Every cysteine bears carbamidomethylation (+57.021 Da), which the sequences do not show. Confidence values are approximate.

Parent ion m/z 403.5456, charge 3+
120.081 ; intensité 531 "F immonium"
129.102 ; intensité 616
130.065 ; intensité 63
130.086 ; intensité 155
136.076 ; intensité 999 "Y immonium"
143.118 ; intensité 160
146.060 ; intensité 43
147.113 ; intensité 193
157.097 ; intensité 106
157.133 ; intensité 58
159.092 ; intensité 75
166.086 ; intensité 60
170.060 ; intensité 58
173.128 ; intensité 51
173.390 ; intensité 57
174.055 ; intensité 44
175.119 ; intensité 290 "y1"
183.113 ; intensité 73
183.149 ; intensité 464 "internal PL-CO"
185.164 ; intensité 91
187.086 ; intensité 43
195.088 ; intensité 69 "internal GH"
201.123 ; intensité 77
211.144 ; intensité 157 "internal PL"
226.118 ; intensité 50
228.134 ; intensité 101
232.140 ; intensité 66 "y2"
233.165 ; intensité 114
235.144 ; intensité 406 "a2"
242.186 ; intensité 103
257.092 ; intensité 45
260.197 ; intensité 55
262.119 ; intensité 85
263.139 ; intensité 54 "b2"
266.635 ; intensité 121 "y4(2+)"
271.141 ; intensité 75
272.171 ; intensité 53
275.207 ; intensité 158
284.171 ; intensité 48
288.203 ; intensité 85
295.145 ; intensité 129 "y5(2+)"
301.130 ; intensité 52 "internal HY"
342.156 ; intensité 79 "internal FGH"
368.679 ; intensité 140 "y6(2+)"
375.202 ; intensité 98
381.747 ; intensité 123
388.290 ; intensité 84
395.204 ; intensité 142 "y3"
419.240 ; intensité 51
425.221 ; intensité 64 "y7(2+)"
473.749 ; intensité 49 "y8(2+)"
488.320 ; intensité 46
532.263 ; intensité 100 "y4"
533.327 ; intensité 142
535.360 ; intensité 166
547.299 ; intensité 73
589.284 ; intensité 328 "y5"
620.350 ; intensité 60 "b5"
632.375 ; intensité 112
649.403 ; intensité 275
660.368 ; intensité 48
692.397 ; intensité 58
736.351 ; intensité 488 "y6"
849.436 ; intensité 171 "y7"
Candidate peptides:
- VYPLFGHYGR	0.99
Modifications: none
Formula: C59H81N15O13
Precursor mass error: +0.9 ppm
Backbone bonds with an ion: 8 of 9
Order not fixed by the main ion series: V1-Y2

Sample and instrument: Fecal microbes isolated by differential centrifugation; triflic acid protein extraction, reduction, alkylation, trypsin digestion (or FP-probe streptavidin enrichment); C18 desalting; 4 h nano C18 gradient; Orbitrap Fusion DDA, MS1 120K, MS2 30K. Sample conditions: organism: human gut microbiota; material: fecal microbes (stool). The enzyme used for digestion was trypsin. MS/MS on Orbitrap Fusion, fragmentation by HCD.